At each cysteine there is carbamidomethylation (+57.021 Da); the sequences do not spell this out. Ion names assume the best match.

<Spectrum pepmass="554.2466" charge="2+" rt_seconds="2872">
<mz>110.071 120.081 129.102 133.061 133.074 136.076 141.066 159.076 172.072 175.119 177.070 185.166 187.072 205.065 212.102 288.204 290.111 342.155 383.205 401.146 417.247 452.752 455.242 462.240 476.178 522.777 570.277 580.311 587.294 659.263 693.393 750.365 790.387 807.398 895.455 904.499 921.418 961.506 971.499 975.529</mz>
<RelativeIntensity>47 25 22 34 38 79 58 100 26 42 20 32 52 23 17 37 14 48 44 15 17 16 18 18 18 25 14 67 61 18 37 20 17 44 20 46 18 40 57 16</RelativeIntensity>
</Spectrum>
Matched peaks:
mz,ion
133.061,y_1+
383.205,y_3+
587.294,y_5+
750.365,y_6+
921.418,y_8+
187.072,b_2+
159.076,a_2+
342.155,internal GFH
455.242,internal GFHL
110.071,immonium H
120.081,immonium F
136.076,immonium Y
Peptide matches:
#1 GENGYGFHLN (0.99)
Modifications: none
Theoretical neutral mass: 1106.4781 Da
Mass error: +0.5 ppm
Bond coverage: 5 of 9
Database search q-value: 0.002

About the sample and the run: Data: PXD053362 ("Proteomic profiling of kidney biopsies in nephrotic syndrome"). Species: Homo sapiens. The proteins underwent trypsin digestion. Acquired on Orbitrap Exploris 480 with HCD.